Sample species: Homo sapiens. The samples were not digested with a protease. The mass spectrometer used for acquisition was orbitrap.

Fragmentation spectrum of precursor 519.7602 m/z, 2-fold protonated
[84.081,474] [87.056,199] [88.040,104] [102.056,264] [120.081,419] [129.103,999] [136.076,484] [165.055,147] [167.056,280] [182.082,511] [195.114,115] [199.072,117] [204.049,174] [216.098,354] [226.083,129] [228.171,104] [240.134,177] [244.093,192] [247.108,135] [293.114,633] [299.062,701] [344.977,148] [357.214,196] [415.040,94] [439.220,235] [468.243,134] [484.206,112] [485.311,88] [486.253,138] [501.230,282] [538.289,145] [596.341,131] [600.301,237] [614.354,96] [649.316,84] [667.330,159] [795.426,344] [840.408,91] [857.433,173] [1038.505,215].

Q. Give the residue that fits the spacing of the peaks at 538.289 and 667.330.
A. Taking the difference yields 129.041, in agreement with glutamate (E), residue mass 129.043.

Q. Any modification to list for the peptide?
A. No modifications to list.

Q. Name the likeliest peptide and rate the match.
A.
1) NEKEVKEY - 99%

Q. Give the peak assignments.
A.
84.08 → Imm-K-NH3
87.06 → a1
102.06 → Imm-E
136.08 → Imm-Y
182.08 → y1
216.10 → a2
226.08 → b2-H2O
228.17 → internal VK
244.09 → b2
293.11 → y2-H2O
357.21 → internal KEV
439.22 → y3
484.21 → b4-NH3
485.31 → internal KEVK
486.25 → internal EKEV
501.23 → b4
538.29 → y4
600.30 → b5
649.32 → y5-H2O
667.33 → y5
795.43 → y6
840.41 → b7-NH3
857.43 → b7
1038.51 → p

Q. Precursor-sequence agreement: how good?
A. +2.8 ppm, based on a calculated m/z of 519.7587.

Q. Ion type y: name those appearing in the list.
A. y1, y3, y4, y5 and y6.

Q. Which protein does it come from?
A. Catenin alpha-1 (CTNNA1, P35221), residues 412 to 419 (other genes whose proteins hold it: 1).